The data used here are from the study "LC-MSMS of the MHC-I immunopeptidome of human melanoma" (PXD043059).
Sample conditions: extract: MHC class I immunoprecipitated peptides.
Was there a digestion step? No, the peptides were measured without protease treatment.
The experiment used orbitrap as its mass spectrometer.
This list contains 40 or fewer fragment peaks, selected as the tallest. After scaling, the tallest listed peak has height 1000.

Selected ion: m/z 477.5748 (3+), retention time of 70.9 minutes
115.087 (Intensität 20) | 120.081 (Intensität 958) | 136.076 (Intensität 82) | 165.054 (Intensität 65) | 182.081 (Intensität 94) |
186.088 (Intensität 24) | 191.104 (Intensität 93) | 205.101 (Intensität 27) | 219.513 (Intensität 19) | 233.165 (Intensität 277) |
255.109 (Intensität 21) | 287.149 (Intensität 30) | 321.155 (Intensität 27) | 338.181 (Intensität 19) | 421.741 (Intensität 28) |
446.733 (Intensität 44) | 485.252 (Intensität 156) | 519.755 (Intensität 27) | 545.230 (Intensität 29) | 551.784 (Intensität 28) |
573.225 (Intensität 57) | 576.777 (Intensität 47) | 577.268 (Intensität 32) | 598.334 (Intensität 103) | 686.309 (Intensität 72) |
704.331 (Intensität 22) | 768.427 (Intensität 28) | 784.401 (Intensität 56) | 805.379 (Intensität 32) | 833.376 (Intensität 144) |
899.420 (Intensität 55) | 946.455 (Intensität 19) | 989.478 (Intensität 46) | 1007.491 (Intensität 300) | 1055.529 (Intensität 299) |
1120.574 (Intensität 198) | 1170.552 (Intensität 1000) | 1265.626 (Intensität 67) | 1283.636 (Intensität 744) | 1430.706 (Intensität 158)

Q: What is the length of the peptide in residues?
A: A total of 11 residues.

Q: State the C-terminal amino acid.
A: Tyrosine (Y)

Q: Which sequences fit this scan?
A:
1. FIDRDGEIFRY, confident

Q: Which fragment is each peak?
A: [(182.081, "y(1)"), (338.181, "y(2)"), (485.252, "y(3)"), (598.334, "y(4)"), (784.401, "y(6)"), (899.420, "y(7)"), (1055.529, "y(8)"), (1170.552, "y(9)"), (1283.636, "y(10)"), (704.331, "b(6)"), (833.376, "b(7)"), (946.455, "b(8)"), (321.155, "y(2)-NH3"), (519.755, "y(8)-NH3^2+"), (576.777, "y(9)-H2O^2+"), (577.268, "y(9)-NH3^2+"), (1265.626, "y(10)-H2O"), (233.165, "a(2)"), (805.379, "a(7)"), (1430.706, "precursor"), (120.081, "imm(F)"), (136.076, "imm(Y)")]